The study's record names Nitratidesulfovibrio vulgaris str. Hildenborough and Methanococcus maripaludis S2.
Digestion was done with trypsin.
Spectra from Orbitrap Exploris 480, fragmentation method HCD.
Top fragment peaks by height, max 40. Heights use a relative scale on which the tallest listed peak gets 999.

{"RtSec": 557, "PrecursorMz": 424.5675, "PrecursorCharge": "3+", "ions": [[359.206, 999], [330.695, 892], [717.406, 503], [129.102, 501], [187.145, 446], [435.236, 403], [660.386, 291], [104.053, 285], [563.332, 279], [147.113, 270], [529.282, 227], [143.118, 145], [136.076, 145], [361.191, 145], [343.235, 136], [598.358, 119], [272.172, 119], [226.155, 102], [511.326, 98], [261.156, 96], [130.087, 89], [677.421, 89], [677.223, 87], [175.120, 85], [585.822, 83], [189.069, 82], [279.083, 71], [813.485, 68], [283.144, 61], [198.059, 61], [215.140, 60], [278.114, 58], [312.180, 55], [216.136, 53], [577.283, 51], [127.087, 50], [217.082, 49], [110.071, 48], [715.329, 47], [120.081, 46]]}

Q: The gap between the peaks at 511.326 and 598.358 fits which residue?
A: gap=87.032; residue=serine (S); residue mass=87.032

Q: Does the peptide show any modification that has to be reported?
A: None to report.

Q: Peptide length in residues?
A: Number of residues: 12.

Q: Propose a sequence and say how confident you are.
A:
#1 TLDESKSPAPVK | 99%

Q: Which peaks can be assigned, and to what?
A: 129.102 y1-H2O | 187.145 a2 | 147.113 y1 | 529.282 y10(2+) | 343.235 y3 | 598.358 y6 | 511.326 y5 | 130.087 y1-NH3 | 585.822 y11(2+) | 813.485 y8 | 215.140 b2
Looks chimeric with: MGPKYPR [z=2] - 175.120 y1 | 189.069 b2 | 272.172 y2 | 435.236 y3 | 563.332 y4 | 577.283 b5 | 660.386 y5 | 717.406 y6